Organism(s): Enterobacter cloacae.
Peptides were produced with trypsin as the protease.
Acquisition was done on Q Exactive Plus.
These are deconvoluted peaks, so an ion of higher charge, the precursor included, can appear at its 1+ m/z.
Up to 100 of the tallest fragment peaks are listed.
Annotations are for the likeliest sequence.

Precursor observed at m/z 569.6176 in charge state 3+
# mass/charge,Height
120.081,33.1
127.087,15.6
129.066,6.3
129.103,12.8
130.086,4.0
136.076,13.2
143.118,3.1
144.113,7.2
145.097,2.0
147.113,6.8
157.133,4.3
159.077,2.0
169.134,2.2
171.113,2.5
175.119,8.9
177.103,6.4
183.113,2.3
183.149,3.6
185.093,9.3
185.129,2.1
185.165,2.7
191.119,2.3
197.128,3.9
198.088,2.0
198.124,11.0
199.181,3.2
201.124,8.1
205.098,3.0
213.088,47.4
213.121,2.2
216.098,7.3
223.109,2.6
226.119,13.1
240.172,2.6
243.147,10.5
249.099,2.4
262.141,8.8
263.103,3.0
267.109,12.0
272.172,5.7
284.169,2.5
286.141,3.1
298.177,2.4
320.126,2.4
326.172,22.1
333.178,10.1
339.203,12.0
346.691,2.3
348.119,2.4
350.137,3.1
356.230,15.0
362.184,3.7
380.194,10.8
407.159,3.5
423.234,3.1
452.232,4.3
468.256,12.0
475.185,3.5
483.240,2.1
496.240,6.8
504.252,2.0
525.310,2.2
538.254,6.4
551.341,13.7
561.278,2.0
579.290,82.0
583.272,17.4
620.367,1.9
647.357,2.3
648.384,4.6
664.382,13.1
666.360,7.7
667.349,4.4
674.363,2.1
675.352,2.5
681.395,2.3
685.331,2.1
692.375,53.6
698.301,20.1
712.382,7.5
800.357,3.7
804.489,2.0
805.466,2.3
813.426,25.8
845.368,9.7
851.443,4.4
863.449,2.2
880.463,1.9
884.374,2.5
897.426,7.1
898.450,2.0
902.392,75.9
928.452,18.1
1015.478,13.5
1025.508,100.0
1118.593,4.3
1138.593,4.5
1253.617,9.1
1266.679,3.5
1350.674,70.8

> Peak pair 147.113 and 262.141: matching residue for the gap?
With a residue mass of 115.027, aspartate (D) matches the gap of 115.028.

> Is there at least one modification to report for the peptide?
Modifications to report: none.

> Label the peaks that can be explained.
y1 at 147.113, y2 at 262.141, y3 at 333.178, y4 at 496.240, y5 at 583.272, y6 at 698.301, y7 at 845.368, y8 at 902.392, y9 at 1015.478, b2 at 267.109, b3 at 380.194, b4++ at 226.119, b5 at 579.290, b6 at 692.375, b6++ at 346.691, b7 at 805.466, y1-H2O at 129.103, y1-NH3 at 130.086, y8-H2O at 884.374, b2-H2O at 249.099, b3-H2O at 362.184, b5-H2O at 561.278, b6-H2O at 674.363, b6-NH3 at 675.352, b8-NH3++ at 423.234, a6 at 664.382, int(GFD) at 320.126, int(FDS) at 350.137, int(GFDS) at 407.159, immonium F at 120.081, immonium Y at 136.076

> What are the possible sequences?
* HELAQLLGFDSYADK (confidence 99%)

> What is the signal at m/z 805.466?
Peak at m/z 805.466, assigned b7: the first 7 residues (HELAQLL), charge 1+.

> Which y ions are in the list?
y1, y2, y3, y4, y5, y6, y7, y8 and y9.

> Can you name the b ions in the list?
b2, b3, b4, b5, b6 and b7.